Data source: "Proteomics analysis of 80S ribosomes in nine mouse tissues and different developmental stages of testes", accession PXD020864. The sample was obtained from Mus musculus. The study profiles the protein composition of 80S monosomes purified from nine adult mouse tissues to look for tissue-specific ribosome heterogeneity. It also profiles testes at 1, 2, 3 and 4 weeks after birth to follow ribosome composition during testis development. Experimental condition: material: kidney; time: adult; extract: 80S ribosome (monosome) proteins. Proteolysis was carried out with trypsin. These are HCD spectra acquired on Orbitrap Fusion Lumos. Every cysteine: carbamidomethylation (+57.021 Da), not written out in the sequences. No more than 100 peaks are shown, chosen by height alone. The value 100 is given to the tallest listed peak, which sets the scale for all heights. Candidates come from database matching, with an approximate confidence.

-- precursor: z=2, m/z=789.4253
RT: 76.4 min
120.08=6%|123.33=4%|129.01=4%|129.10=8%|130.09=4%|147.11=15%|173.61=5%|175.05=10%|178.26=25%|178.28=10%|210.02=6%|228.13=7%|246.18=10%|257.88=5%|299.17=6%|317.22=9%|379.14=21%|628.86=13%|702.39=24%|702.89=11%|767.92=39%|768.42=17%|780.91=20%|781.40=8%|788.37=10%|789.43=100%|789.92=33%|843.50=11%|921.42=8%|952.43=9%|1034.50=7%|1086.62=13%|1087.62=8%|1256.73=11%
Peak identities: 789.43 precursor++; 789.92 precursor++ M+1; 702.39 y13++; 379.14 b3+; 780.91 precursor-NH3++; 147.11 y1+; 1086.62 y10+; 628.86 y12++; 843.50 y8+; 1256.73 y12+; 702.89 y13++ M+1; 246.18 y2+; 175.05 b1+; 317.22 y3+; 921.42 b8+; 1087.62 y10+ M+1; 129.10 y1-H2O+; 1034.50 b9+; 228.13 VQ internal; 299.17 VQA internal; 120.08 F immonium; 130.09 y1-NH3+
Possible sequences:
1. [+43.0058]-MFGIDKDAIVQAVK - good
Modifications: carbamylation on the N-terminus | Share of listed intensity explained: 71% | Bonds covered: 10 of 13 | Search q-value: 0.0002 | Protein match: Transketolase (Tkt, P40142) | Location: 604-617